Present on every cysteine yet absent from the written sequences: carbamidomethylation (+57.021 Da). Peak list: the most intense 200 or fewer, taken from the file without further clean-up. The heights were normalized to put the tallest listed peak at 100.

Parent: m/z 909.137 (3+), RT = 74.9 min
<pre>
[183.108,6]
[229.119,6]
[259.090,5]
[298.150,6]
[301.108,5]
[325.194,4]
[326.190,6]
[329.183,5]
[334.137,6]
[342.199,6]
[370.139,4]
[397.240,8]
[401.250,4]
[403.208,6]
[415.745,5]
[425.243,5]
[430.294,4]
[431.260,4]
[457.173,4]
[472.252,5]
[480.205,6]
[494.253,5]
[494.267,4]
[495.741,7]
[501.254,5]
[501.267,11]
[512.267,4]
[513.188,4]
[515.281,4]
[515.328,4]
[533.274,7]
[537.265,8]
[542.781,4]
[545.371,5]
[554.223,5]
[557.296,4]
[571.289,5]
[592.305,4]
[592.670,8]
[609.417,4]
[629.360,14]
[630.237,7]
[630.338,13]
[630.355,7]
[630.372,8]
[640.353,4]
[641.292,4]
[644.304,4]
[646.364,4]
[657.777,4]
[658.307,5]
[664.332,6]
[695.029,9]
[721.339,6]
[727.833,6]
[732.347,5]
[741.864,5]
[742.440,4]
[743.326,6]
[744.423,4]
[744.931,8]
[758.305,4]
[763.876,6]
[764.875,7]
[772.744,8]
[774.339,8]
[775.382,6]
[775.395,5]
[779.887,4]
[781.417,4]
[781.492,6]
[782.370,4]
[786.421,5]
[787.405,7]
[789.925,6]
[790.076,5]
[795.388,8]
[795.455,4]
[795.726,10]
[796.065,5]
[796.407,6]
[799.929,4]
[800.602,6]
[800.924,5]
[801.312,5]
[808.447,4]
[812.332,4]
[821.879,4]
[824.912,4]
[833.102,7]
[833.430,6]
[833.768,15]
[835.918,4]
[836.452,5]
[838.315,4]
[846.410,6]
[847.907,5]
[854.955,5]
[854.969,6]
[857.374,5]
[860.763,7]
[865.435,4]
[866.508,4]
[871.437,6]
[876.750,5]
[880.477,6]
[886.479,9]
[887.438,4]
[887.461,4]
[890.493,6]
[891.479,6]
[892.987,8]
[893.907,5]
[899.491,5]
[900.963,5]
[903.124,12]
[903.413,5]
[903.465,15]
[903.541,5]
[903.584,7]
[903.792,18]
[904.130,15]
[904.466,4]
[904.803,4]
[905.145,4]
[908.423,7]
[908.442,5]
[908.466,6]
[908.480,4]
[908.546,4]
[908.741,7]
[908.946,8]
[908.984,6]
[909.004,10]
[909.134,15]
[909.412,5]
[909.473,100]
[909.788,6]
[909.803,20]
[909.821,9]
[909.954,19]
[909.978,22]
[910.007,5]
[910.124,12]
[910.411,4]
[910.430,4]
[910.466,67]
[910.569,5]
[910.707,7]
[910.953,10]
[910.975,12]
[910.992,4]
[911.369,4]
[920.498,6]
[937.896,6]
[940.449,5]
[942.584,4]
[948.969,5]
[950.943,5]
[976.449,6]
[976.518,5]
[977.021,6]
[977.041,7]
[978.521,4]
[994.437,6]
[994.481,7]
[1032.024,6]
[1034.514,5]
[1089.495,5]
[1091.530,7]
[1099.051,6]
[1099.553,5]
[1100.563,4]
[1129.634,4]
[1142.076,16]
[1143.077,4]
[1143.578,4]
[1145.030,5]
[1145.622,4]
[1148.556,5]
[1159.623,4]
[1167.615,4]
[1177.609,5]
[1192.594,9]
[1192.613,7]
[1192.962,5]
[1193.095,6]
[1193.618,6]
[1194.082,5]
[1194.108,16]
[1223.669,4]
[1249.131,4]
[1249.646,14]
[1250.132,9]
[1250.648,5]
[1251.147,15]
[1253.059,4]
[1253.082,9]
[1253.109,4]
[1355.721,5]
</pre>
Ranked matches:
1) EVITSDELMAHLGNCLLSIKPQEK, probability 90%
Modified residues: only the fixed ones | Calculated monoisotopic mass: 2724.3826 Da | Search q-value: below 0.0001 | Protein match: Ubiquitin carboxyl-terminal hydrolase MINDY-1 (MINDY1, Q8N5J2) | Protein positions: 159-182 | Neutral mass: 2724.389 Da | Order taken from the database: E1-V2, S5-E7, M9-A10, H11-L17, P21-K24
Peak assignments:
501.267  y4
629.360  y5
742.440  y6
976.518  y17 2+
1142.076  y20 2+
1192.594  y21 2+
1249.131  y22 2+
229.119  b2
342.199  b3
774.339  b7
887.438  b8
1089.495  b10
948.969  b17 2+
910.992  y16-H2O 2+
1032.024  y18-H2O 2+
425.243  b4-H2O
512.267  b5-H2O
940.449  b17-NH3 2+
903.124  prec-H2O 3+
909.134  prec 3+
903.465  prec-H2O 3+ isotope
903.792  prec-H2O 3+ 2nd isotope
904.130  prec-H2O 3+ 3rd isotope
977.021  y17 2+ isotope
1193.095  y21 2+ isotope

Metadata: Source species: Homo sapiens. Digestion of the proteins employed trypsin. Instrument: autoflex.